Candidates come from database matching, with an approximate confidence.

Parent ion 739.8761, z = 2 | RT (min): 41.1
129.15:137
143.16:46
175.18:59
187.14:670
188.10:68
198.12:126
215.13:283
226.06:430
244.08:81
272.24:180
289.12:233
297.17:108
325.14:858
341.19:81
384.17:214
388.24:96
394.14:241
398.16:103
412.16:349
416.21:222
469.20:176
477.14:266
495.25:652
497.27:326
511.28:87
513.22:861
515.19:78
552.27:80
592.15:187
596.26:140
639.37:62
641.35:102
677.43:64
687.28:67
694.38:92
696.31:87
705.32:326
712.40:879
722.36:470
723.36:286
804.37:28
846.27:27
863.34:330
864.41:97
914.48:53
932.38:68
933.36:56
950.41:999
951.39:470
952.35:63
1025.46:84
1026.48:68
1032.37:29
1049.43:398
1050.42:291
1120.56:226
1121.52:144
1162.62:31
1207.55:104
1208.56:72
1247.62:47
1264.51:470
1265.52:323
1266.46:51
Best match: TLGSAVSSALTSDNR, probability 0.99
Mods: none; Chemical formula: C59H103N19O25; Error: +0.3 ppm; Explained intensity: 47%; Bonds covered: 10 of 14; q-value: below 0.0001; Measured neutral mass: 1477.738 Da; Order taken from the database: T1-L2, S8-A9, T11-D13
Identified fragments:
  175.18 y1
  187.14 a2
  215.13 b2
  244.08 a3
  272.24 b3
  289.12 y2
  341.19 b4-H2O
  412.16 b5-H2O
  511.28 b6-H2O
  592.15 y5
  687.28 y6-H2O
  705.32 y6
  846.27 y8-NH3
  863.34 y8
  864.41 y8 isotope
  932.38 y9-H2O
  950.41 y9
  951.39 y9 isotope
  1032.37 y10-NH3
  1049.43 y10
  1050.42 y10 isotope
  1120.56 y11
  1121.52 y11 isotope
  1162.62 a13
  1207.55 y12
  1208.56 y12 isotope
  1247.62 y13-NH3
  1264.51 y13
  1265.52 y13 isotope

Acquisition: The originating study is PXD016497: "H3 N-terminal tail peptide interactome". The sample derives from Xenopus laevis. Proteins were subjected to digestion with trypsin. MS/MS on Orbitrap Fusion, fragmentation by HCD. MS2 resolution: low (0.5 m/z tolerance).